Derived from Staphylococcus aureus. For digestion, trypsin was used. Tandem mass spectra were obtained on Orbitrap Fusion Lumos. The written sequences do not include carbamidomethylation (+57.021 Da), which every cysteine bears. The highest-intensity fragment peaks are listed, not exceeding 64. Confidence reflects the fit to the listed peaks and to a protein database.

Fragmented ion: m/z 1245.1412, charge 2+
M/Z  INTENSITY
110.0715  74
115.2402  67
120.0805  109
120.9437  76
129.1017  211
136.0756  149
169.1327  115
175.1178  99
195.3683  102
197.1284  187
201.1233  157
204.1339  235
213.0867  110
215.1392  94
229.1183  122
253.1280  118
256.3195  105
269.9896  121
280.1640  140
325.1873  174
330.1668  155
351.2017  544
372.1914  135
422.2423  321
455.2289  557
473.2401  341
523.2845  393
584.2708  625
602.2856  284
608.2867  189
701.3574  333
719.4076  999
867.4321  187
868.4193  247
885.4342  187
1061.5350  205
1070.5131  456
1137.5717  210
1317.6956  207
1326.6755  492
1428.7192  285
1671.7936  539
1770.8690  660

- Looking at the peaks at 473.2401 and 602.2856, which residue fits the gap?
  Delta = 129.0455; match: glutamate (E) (residue mass 129.0426).

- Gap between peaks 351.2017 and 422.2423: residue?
  A difference of 71.0406 is observed; it matches alanine (A), residue mass 71.0371.

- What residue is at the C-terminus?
  K, that is, lysine.

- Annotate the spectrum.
  204.1339: y2 | 351.2017: y3 | 422.2423: y4 | 523.2845: y5 | 719.4076: y7 | 1326.6755: y12 | 372.1914: b3 | 473.2401: b4 | 602.2856: b5 | 701.3574: b6 | 1428.7192: b12 | 1671.7936: b14 | 1770.8690: b15 | 129.1017: y1-H2O | 455.2289: b4-H2O | 584.2708: b5-H2O | 885.4342: b8-H2O | 1061.5350: b19-NH3(2+) | 169.1327: internal-VP-CO | 197.1284: internal-VP | 201.1233: internal-VT | 215.1392: internal-IT | 229.1183: internal-EV | 330.1668: internal-TEV | 110.0715: immonium H | 120.0805: immonium F

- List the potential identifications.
  [Gln->pyro-Glu]-QFITEVTTFLHQENVPVTAFGK
Probability: 99%

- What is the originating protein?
  DUF86 domain-containing protein (GAY51_03420, A0A6A9GTG9), residues 119 to 140; the same sequence is also encoded elsewhere (other genes: 3).